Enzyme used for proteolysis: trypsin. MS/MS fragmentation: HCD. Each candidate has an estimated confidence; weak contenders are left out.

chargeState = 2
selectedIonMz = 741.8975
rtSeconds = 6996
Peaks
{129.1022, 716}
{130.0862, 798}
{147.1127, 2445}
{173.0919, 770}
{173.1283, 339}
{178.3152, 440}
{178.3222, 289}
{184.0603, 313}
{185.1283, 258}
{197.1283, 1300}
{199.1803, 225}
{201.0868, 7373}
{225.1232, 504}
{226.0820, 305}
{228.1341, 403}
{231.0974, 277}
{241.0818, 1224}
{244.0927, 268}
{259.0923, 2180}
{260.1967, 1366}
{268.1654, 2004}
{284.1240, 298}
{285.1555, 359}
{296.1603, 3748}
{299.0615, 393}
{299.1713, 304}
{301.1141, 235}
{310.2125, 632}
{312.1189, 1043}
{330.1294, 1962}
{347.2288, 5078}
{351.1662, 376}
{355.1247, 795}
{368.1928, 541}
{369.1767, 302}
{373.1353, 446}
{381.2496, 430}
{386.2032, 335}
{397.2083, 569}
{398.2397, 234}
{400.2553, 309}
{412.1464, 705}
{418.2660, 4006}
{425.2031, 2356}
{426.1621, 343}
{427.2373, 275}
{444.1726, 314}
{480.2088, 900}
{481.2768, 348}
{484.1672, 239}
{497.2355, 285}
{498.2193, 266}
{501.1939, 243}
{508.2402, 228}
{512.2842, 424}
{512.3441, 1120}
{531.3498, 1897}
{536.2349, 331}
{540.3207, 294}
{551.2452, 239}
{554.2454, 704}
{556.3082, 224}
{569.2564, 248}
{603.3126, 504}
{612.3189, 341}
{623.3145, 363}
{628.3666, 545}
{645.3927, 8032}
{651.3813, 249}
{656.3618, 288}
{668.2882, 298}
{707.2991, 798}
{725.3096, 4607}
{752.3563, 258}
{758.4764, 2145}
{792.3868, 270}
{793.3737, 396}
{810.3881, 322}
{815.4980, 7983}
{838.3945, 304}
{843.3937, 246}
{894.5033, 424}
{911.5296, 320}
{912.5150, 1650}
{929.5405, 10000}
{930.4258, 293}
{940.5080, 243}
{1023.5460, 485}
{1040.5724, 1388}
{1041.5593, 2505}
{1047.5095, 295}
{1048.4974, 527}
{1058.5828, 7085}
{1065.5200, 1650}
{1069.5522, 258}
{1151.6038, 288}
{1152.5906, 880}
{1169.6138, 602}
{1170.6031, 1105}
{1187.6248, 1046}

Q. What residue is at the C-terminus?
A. Lysine (K)

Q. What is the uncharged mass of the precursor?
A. 1481.780 Da, where the mass equals 2 times (m/z − 1.00728).

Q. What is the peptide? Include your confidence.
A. [Gln->pyro-Glu]-QLAEENGINLASIK
Reliability: firm, 99%

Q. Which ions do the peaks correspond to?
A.
mz,ion
147.1127,y1
260.1967,y2
347.2288,y3
418.2660,y4
531.3498,y5
645.3927,y6
758.4764,y7
815.4980,y8
929.5405,y9
1058.5828,y10
1187.6248,y11
225.1232,b2
296.1603,b3
425.2031,b4
554.2454,b5
668.2882,b6
725.3096,b7
838.3945,b8
1065.5200,b10
129.1022,y1-H2O
130.0862,y1-NH3
400.2553,y4-H2O
628.3666,y6-NH3
911.5296,y9-H2O
912.5150,y9-NH3
1040.5724,y10-H2O
1041.5593,y10-NH3
1169.6138,y11-H2O
1170.6031,y11-NH3
536.2349,b5-H2O
707.2991,b7-H2O
1047.5095,b10-H2O
1048.4974,b10-NH3
197.1283,a2
268.1654,a3
397.2083,a4
173.0919,internal AE-CO
185.1283,internal LA
201.0868,internal AE
226.0820,internal EN-H2O
228.1341,internal IN
231.0974,internal EE-CO
241.0818,internal EE-H2O
244.0927,internal EN
259.0923,internal EE
285.1555,internal NGI
299.1713,internal NLA
301.1141,internal ENG
312.1189,internal AEE-H2O
330.1294,internal AEE
355.1247,internal EEN-H2O
373.1353,internal EEN
386.2032,internal NLAS
398.2397,internal GINL
444.1726,internal AEEN

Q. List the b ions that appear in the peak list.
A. b2, b3, b4, b5, b6, b7, b8 and b10.